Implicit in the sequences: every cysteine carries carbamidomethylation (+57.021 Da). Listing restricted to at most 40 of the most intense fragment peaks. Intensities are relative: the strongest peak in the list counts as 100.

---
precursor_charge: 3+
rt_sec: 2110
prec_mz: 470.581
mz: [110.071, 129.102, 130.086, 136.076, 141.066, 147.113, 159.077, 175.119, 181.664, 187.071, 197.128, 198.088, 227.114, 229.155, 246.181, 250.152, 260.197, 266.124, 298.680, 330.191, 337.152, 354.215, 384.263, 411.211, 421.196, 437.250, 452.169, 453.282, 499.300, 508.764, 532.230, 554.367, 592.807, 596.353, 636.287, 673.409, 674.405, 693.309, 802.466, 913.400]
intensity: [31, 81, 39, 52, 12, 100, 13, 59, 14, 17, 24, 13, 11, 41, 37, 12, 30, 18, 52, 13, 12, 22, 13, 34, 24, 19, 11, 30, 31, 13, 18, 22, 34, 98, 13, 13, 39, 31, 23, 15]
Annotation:
110.071 Imm-H
136.076 Imm-Y
227.114 y(2)
384.263 b(4)
421.196 y(4)
532.230 y(5)-NH3
554.367 b(6)
636.287 y(6)
693.309 y(7)
913.400 y(9)
Sequence: KVGVIGYGSQGHAH
Estimated confidence: 99%
Chemical formula: C62H96N20O18; Backbone bonds with an ion: 7 of 13; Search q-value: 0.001; Source protein: Ketol-acid reductoisomerase (NADP(+)) (ilvC, P9WKJ7); Location: 20-33; Neutral mass: 1408.721 Da; Termini: one end was not made by the enzyme

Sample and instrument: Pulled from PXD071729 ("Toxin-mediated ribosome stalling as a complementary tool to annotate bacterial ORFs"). Sample species: Mycobacterium tuberculosis H37Rv. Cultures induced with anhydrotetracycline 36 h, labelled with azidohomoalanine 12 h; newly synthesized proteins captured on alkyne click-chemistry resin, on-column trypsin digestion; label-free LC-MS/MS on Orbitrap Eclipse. Proteins were proteolysed with trypsin. The data come from Orbitrap Eclipse.